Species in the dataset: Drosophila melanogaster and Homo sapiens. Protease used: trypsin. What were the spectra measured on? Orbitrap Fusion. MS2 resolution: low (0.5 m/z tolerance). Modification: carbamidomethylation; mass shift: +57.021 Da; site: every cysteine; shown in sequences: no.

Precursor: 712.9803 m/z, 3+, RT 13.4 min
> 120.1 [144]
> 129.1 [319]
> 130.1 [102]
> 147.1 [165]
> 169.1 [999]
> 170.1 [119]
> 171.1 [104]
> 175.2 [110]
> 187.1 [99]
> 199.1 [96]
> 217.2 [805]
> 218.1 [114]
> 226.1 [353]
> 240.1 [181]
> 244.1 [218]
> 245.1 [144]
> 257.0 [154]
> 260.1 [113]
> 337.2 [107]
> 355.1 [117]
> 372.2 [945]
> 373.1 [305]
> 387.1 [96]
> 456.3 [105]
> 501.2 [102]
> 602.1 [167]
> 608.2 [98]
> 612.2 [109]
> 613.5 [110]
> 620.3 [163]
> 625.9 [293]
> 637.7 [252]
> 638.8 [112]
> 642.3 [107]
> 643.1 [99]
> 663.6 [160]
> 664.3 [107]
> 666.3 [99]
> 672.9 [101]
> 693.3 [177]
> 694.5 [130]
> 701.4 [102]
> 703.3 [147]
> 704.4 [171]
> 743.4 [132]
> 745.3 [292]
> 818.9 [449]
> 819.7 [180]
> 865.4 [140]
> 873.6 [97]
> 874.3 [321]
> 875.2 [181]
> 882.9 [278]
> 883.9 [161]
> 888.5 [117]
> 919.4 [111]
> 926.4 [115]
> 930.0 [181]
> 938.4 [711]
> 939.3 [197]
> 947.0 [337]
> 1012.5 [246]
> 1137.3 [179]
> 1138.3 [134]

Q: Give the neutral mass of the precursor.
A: Take the m/z, subtract 1.00728, multiply what remains by 3, and you get 2135.919 Da.

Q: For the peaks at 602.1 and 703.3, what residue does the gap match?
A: The peaks are 101.2 apart, matching threonine (T) with residue mass 101.0.

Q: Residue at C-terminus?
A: K, lysine.

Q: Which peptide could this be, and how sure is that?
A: LMQQFSQHGGCCTTEPQK (prob. 99%)

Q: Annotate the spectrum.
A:
y1: 147.1
y3: 372.2
y5: 602.1
y6: 703.3
y10: 1137.3
y13^2+: 745.3
y15^2+: 882.9
y16^2+: 947.0
y17^2+: 1012.5
y1-18: 129.1
y2-18: 257.0
a2: 217.2
y3-17 or b3-18: 355.1
y4 or b4: 501.2
y11^2+ or b11^2+: 637.7
y14^2+ or b14^2+: 818.9
imm F: 120.1
y10 iso1: 1138.3

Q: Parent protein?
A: DNA ligase (DNAlig3, Q9VG84, Drosophila melanogaster), residues 735 to 752.

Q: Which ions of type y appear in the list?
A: y1, y3, y5, y6, y10, y13, y15, y16 and y17.

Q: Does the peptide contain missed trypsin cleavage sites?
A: Count: 0.